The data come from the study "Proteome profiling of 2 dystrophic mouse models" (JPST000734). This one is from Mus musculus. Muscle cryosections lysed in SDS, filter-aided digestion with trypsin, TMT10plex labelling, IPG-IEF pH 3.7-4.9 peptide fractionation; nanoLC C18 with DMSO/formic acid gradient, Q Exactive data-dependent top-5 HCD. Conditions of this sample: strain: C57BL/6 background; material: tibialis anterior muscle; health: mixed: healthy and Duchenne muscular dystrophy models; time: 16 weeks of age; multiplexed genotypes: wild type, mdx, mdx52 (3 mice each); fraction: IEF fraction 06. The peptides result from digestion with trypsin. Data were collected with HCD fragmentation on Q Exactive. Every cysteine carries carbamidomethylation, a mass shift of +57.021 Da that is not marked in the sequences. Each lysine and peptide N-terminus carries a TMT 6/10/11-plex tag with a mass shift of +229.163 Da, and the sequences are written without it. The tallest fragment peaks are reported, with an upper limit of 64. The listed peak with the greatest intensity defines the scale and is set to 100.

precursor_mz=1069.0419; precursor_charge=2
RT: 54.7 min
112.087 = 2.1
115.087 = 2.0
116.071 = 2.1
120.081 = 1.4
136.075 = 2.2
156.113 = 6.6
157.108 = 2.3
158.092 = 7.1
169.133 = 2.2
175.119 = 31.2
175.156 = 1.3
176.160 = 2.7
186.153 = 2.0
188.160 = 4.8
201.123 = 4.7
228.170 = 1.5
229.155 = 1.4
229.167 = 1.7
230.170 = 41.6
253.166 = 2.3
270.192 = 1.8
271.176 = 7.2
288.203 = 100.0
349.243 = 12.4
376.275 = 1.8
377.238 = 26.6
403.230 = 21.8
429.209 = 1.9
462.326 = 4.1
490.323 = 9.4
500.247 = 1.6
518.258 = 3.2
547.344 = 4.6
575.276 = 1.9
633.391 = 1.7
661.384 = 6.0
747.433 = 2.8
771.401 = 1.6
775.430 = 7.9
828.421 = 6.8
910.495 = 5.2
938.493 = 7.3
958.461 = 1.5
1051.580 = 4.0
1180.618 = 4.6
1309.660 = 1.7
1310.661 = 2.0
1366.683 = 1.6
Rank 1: FLGNNYLEEGPVGN(+0.98)DIR 0.99
Elemental formula: C92[13C]4H146N23[15N]O31
Calculated monoisotopic mass: 2136.0690 Da
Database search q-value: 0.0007
Protein: AMP deaminase 1 (Ampd1, Q3V1D3)
Protein positions: 698-714
Matched peaks: y1 (175.119), y2 (288.203), y3 (403.230), y4 (518.258), y5 (575.276), y7 (771.401), y8 (828.421), b1 (377.238), b2 (490.323), b3 (547.344), b4 (661.384), b5 (775.430), b6 (938.493), b7 (1051.580), b8 (1180.618), b9 (1309.660), b10 (1366.683), y1-18 (157.108), y1-17 (158.092), y2-18 (270.192), y2-17 (271.176), y4-18 (500.247), a1 (349.243), a2 (462.326), a4 (633.391), a5 (747.433), a6 (910.495), Imm-R-17 (112.087), Imm-F (120.081), Imm-Y (136.075), cleaved tag (230.170), b9 13C (1310.661)